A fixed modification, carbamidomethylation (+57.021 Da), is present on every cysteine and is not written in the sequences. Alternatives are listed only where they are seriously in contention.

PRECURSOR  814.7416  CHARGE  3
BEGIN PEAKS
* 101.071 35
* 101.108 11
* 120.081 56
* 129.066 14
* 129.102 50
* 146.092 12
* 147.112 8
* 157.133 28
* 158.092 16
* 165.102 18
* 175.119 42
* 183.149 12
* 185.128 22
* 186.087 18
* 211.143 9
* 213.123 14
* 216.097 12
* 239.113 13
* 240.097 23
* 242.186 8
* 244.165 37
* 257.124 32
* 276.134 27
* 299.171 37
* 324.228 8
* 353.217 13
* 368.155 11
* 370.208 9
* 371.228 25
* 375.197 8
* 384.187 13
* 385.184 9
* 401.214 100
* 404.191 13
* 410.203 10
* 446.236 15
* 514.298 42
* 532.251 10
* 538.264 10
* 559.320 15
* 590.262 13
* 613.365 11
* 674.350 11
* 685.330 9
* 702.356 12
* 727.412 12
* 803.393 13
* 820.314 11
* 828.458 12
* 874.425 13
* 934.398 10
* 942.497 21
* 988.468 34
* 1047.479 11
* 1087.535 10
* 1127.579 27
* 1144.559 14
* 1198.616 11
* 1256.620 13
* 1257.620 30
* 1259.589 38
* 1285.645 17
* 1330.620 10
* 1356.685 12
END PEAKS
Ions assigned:
- 175.119: y1 +R
- 401.214: y3 +PE
- 514.298: y4 +L
- 613.365: y5 +V
- 727.412: y6 +N
- 828.458: y7 +T
- 942.497: y8 +N
- 1127.579: y10 +GQ
- 1198.616: y11 +A
- 1285.645: y12 +S
- 1356.685: y13 +A
- 276.134: b2 +FQ
- 404.191: b3 +Q
- 532.251: b4 +Q
- 702.356: b6 +GL
- 158.092: y1-NH3
- 384.187: y3-NH3
- 685.330: b6-NH3
- 216.097: SAG internal
- 257.124: AGQ internal
- 299.171: QGL internal
- 370.208: LQQ internal
- 385.184: QQQ internal
- 101.071: immonium Q
- 120.081: immonium F
Possible sequences: {"FQQQGLQQQASAGQNTNVLPER": "99%"}
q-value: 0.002; Protein match: NlpB/DapX lipoprotein domain protein (L490_1485, A0ABR4RCK1); Residues: 76-97; Taxon: Bordetella bronchiseptica; Cleavage: one end was not made by the enzyme; Order not fixed by the main ion series: F1-Q2, G5-L6, G13-Q14, P20-E21

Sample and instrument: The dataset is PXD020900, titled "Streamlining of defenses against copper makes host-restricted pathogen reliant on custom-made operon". The biological source of the sample is Bordetella bronchiseptica. The sample: material: cells; medium: Stainer-Scholte medium. Protein cleavage by trypsin. Measured on Q Exactive.